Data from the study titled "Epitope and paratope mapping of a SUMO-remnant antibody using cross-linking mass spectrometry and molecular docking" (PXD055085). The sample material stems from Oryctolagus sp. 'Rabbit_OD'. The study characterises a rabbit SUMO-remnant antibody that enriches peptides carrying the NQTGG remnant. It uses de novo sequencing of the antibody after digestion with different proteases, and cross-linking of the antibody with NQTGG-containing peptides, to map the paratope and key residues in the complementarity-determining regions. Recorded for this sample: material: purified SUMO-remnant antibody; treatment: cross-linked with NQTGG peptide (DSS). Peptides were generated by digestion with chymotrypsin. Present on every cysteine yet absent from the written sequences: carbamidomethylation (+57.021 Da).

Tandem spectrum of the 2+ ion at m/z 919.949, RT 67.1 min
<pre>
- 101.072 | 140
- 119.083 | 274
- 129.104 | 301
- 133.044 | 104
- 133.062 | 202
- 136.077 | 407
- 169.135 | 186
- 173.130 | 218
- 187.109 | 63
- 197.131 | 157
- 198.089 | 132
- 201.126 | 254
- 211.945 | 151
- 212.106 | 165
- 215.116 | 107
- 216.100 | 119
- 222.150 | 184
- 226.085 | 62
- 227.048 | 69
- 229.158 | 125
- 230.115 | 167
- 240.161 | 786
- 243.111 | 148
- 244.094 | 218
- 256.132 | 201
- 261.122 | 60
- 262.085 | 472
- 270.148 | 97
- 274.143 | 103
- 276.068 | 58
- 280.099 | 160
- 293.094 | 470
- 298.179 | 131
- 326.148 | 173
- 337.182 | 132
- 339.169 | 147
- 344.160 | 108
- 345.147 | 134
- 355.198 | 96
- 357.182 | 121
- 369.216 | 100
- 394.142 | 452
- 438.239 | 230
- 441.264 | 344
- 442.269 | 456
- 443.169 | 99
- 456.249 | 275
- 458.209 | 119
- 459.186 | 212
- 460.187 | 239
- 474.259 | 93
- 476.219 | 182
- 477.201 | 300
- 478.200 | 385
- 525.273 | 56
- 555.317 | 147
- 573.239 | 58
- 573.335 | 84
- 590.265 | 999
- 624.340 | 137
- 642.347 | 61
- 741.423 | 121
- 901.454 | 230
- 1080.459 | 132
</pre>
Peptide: SLSSVVSVTSSSQPVTCN (90%)
Calculated mass: 1837.8728 Da | Intensity explained: 34% | Backbone bonds with an ion: 6 of 17 | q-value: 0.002 | Stretches of unproven order: S1-L2, S3-V5, V6-Q13, P14-V15
Explained peaks:
<pre>
- 101.072 | 140 = immonium Q
- 119.083 | 274 = none
- 129.104 | 301 = none
- 133.044 | 104 = immonium C(cam)
- 133.062 | 202 = y1
- 136.077 | 407 = none
- 169.135 | 186 = none
- 173.130 | 218 = a2
- 187.109 | 63 = none
- 197.131 | 157 = none
- 198.089 | 132 = none
- 201.126 | 254 = b2
- 211.945 | 151 = none
- 212.106 | 165 = none
- 215.116 | 107 = none
- 216.100 | 119 = none
- 222.150 | 184 = none
- 226.085 | 62 = none
- 227.048 | 69 = none
- 229.158 | 125 = none
- 230.115 | 167 = none
- 240.161 | 786 = none
- 243.111 | 148 = none
- 244.094 | 218 = none
- 256.132 | 201 = int(SSV-18)
- 261.122 | 60 = none
- 262.085 | 472 = none
- 270.148 | 97 = b3-18
- 274.143 | 103 = int(SSV)
- 276.068 | 58 = y2-17
- 280.099 | 160 = none
- 293.094 | 470 = y2
- 298.179 | 131 = int(PVT)
- 326.148 | 173 = none
- 337.182 | 132 = none
- 339.169 | 147 = none
- 344.160 | 108 = none
- 345.147 | 134 = none
- 355.198 | 96 = none
- 357.182 | 121 = b4-18
- 369.216 | 100 = none
- 394.142 | 452 = y3
- 438.239 | 230 = none
- 441.264 | 344 = none
- 442.269 | 456 = none
- 443.169 | 99 = none
- 456.249 | 275 = b5-18
- 458.209 | 119 = int(PVTC)
- 459.186 | 212 = none
- 460.187 | 239 = none
- 474.259 | 93 = b5
- 476.219 | 182 = none
- 477.201 | 300 = none
- 478.200 | 385 = none
- 525.273 | 56 = none
- 555.317 | 147 = b6-18
- 573.239 | 58 = y5-17
- 573.335 | 84 = none
- 590.265 | 999 = y5
- 624.340 | 137 = none
- 642.347 | 61 = b7-18
- 741.423 | 121 = b8-18
- 901.454 | 230 = none
- 1080.459 | 132 = none
</pre>